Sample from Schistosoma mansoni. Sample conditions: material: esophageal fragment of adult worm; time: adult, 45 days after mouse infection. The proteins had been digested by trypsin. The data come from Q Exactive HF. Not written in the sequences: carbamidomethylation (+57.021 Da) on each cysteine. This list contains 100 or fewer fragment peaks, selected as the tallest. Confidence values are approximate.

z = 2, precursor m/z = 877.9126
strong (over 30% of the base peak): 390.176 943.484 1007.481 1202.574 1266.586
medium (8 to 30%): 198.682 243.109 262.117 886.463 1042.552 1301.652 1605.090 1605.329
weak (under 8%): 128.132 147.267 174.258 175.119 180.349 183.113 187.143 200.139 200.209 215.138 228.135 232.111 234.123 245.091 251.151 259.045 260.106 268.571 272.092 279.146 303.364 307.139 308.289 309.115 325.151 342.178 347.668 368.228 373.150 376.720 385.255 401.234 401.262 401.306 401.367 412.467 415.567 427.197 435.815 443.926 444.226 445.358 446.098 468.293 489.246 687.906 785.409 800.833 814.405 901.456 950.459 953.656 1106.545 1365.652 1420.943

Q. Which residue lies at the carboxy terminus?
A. Residue: arginine (R).

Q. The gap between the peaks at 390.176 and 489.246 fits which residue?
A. The match is valine (V): gap 99.070, residue mass 99.068.

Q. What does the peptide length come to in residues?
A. Residues: 15.

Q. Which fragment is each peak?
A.
- 175.12: y_1
- 234.12: a_2
- 245.09: b_2-NH3
- 262.12: b_2
- 342.18: int NQV
- 368.23: y_3-NH3
- 373.15: b_3-NH3
- 385.26: y_3
- 390.18: b_3
- 468.29: y_4-CH4SO
- 489.25: b_4
- 785.41: y_7-CH4SO
- 886.46: y_8-CH4SO
- 943.48: y_9-CH4SO
- 950.46: y_8
- 1042.55: y_10-CH4SO
- 1106.55: y_10
- 1202.57: y_11-CH4SO
- 1266.59: y_11
- 1301.65: y_12-CH4SO
- 1365.65: y_12

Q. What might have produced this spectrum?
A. FNQVCVGTTSEM[+15.9949]PLR (0.99)

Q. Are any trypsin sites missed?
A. Missed sites: 0.

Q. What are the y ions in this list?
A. y1, y3, y8, y10, y11 and y12.

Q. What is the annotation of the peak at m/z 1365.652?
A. m/z 1365.652 is due to y_12, that is, the last 12 residues (VCVGTTSEMPLR), charge 1+.

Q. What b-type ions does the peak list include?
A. b2, b3 and b4.